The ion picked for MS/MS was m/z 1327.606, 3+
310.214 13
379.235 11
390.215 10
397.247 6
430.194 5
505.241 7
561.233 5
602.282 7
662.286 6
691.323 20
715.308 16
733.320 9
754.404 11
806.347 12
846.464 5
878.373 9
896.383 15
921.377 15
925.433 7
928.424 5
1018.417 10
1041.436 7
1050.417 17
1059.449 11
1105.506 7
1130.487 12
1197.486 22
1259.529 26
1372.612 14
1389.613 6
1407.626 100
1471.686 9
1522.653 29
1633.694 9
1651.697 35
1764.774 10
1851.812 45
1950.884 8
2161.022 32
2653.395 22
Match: TAEQMTAYYAELVDAYPLVSIEDPLFEDDWDGWK
ID confidence: 99%
PTMs: none
Calculated monoisotopic mass: 3979.8026 Da
Intensity explained: 88%
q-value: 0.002
Source protein: Enolase (eno2, A0ABY3Z4Z2)
Protein's organism: Streptomyces rimosus
Residues whose order the peaks leave open: T1-Q4, D14-Y16, P17-L18, P24-L25, G32-K34
Ions assigned: 390.22 y3; 505.24 y4; 691.32 y5; 806.35 y6; 921.38 y7; 1050.42 y8; 1197.49 y9; 1407.63 y11; 1522.65 y12; 1651.70 y13; 1764.77 y14; 1851.81 y15; 1950.88 y16; 2161.02 y18; 430.19 b4; 561.23 b5; 662.29 b6; 733.32 b7; 896.38 b8; 1059.45 b9; 1130.49 b10; 1259.53 b11; 1372.61 b12; 1471.69 b13; 1389.61 y11-18; 1633.69 y13-18; 715.31 b7-18; 878.37 b8-18; 1041.44 b9-18; 310.21 int. PLV; 397.25 int. PLVS; 602.28 int. PLFED

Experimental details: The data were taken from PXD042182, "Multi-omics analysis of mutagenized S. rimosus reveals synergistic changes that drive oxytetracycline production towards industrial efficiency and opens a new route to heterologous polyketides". Origin (species): Streptomyces rimosus subsp. rimosus. The sample: material: cells. Proteolysis was carried out with trypsin. Instrument of acquisition: Q Exactive HF. These are deconvoluted peaks, so an ion of higher charge, the precursor included, can appear at its 1+ m/z.